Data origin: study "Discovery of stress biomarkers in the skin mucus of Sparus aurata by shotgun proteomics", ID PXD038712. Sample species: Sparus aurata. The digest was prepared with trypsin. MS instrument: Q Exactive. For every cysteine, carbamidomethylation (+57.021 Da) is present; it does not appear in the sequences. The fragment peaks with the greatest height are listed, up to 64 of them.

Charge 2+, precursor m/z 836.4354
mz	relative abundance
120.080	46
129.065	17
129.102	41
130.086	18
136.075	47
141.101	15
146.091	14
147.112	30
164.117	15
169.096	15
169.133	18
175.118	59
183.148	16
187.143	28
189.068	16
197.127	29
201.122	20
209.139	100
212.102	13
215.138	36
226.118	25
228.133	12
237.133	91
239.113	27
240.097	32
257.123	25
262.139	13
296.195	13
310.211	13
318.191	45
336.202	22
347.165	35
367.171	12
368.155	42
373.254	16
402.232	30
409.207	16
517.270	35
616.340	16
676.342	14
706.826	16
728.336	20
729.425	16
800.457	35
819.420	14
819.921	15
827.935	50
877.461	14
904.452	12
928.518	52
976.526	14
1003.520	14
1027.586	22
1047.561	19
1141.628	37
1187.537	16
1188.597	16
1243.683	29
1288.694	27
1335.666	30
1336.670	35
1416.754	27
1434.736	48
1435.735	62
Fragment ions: 175.118 is y1 +R, 373.254 is y3 +VV, 676.342 is y6 +GMD, 904.452 is y8 +VE, 237.133 is b2 +HV, 336.202 is b3 +V, 318.191 is b3-H2O, 209.139 is a2, 120.080 is immonium F
Sequences that fit:
- HVVFGDLVEGMDVVR (90%)
Modifications: none
Elemental formula: C74H118N20O22S
Error: +6.7 ppm
Backbone bonds with an ion: 6 of 14
Organism: Sparus aurata
Precursor neutral mass: 1670.856 Da
Residues whose order the peaks leave open: H1-V2, F4-L7, V8-E9, G10-D12